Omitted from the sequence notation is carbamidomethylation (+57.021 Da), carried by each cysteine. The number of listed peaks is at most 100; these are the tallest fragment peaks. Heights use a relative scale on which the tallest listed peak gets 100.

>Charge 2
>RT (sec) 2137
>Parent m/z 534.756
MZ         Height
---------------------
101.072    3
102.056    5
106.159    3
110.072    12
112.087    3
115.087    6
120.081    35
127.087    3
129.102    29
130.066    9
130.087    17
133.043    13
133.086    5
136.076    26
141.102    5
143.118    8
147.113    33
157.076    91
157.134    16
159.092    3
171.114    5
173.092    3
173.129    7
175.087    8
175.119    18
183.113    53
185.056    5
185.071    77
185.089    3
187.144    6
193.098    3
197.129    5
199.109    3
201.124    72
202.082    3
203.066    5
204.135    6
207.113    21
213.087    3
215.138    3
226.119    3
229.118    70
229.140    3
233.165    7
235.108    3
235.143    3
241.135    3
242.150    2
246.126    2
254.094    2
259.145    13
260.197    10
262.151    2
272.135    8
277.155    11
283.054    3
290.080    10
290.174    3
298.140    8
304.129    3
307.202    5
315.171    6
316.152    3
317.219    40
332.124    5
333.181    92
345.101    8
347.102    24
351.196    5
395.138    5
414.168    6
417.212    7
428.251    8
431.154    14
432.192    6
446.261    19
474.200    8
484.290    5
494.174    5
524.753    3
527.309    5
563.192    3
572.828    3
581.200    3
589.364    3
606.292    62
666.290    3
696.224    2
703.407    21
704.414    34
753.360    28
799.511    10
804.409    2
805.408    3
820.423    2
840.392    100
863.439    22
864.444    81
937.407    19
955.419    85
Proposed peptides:
1) LDSFCEGLK (secure, 99%)
PTMs: only the fixed ones
Calculated mass: 1067.4957 Da
Share of listed intensity explained: 44%
Bonds covered: 8 of 8
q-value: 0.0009
From protein: Hemoglobin fetal subunit beta (P02081)
Taxon: Bos taurus
Peptide ends: one end was not made by the enzyme
Order not fixed by the main ion series: none
Interpreted peaks: 147.113 is y1 | 260.197 is y2 | 317.219 is y3 | 446.261 is y4 | 606.292 is y5 | 753.360 is y6 | 840.392 is y7 | 955.419 is y8 | 229.118 is b2 | 316.152 is b3 | 129.102 is y1-H2O | 130.087 is y1-NH3 | 428.251 is y4-H2O | 937.407 is y8-H2O | 298.140 is b3-H2O | 201.124 is a2 | 347.102 is CEG internal | 395.138 is SFC internal | 494.174 is FCEG internal | 102.056 is immonium E | 120.081 is immonium F | 133.043 is immonium C(cam)

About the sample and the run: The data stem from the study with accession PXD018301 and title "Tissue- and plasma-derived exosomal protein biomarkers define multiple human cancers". Species in the dataset: Homo sapiens and Mus musculus. Sample conditions: strain: AsPC-1 (pancreatic cancer cell line); material: exosomes from cell culture supernatant; extract: sequential ultracentrifugation, tryptic digest. Cleaved with trypsin. MS2 fragmentation method: HCD.